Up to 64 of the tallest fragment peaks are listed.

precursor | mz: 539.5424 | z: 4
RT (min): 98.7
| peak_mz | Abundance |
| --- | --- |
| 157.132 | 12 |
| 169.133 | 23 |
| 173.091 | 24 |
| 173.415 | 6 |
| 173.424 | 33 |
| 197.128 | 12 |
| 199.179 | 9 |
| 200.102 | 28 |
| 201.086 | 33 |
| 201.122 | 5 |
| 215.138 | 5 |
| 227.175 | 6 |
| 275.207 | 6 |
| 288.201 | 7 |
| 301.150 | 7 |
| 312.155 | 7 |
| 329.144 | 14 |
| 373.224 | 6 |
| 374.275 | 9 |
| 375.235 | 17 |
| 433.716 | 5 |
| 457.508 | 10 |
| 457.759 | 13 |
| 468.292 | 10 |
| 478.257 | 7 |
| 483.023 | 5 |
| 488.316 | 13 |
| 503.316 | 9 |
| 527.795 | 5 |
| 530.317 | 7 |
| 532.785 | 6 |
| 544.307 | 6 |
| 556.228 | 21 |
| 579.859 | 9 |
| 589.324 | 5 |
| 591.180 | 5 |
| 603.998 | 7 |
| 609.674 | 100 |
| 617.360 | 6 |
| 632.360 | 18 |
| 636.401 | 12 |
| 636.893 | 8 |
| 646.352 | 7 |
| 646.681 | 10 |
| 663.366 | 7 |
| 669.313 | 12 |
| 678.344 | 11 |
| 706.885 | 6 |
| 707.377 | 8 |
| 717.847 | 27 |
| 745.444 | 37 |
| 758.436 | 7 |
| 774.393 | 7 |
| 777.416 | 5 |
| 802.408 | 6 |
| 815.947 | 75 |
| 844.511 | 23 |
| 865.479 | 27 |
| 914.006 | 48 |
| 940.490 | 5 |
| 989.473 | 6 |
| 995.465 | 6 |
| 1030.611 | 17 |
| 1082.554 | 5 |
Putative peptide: GAAEPVDEDLKSVVLEEVKK
Match probability: 99%
Modified residues: none | Mass error: -0.7 ppm | Bonds covered: 14 of 19 | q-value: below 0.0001 | Protein match: Methionine--tRNA ligase (metG, A0ABV2FWE5) | Residues: 382-401 | Order not fixed by the main ion series: G1-A3, E8-D9, S12-V13
Explained peaks:
169.133 PV-CO internal
173.091 AE-CO internal
197.128 PV internal
200.102 b3
201.086 AE internal
275.207 y2
301.150 a4
312.155 PVD internal
329.144 b4
373.224 y6^2
374.275 y3
503.316 y4
556.228 PVDED internal
579.859 y10^2
609.674 y16^3
632.360 y5
636.401 y11^2
745.444 y6
758.436 y13^2
815.947 y14^2
844.511 y7
865.479 y15^2
914.006 y16^2
1030.611 y9

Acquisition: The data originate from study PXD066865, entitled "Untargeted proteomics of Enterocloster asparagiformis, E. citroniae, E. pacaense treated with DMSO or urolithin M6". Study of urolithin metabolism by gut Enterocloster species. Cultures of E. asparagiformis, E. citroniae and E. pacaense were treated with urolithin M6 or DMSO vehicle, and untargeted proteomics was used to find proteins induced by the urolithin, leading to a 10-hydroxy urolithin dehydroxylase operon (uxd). Experimental condition: material: cell lysate; treatment: vehicle (DMSO); time: 4 h. The sample was digested using trypsin. Run on Orbitrap Fusion.